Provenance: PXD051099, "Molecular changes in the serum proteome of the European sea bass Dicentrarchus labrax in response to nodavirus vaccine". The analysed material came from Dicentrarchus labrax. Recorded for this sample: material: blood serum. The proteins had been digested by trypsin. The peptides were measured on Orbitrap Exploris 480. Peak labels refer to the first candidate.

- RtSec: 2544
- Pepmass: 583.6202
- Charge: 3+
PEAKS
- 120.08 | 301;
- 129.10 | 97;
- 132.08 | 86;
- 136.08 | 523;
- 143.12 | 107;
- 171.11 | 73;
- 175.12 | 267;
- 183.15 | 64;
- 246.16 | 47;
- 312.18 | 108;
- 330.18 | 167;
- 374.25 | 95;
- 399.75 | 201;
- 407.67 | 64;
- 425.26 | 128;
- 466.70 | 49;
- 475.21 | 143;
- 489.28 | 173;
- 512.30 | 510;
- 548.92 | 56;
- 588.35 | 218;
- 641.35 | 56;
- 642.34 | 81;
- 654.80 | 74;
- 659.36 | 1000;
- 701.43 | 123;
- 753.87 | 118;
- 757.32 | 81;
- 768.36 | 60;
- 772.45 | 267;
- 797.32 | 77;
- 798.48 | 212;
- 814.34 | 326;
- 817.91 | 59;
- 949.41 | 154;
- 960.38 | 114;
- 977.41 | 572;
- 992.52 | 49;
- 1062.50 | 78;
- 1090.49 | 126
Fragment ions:
120.08 → immonium F
136.08 → immonium Y
175.12 → y1
312.18 → y2
330.18 → y5++
407.67 → b7++
425.26 → y3
512.30 → y4
641.35 → y5-H2O
642.34 → y5-NH3
659.36 → y5
753.87 → y12++
757.32 → b6
772.45 → y6
797.32 → b7-NH3
814.34 → b7
817.91 → y13++
949.41 → a8
960.38 → b8-NH3
977.41 → b8
1062.50 → a9
1090.49 → b9
Proposed peptide: NQDRQDGYIFSLHR (very high, 99%)
PTMs: none; Calculated monoisotopic mass: 1747.8390 Da; Mass error: -0.1 ppm; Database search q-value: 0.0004; Source protein: Cystatin fetuin-B-type domain-containing protein (A0A8P4G3X5); Protein positions: 50-63; Organism: Dicentrarchus labrax; Termini: one end was not made by the enzyme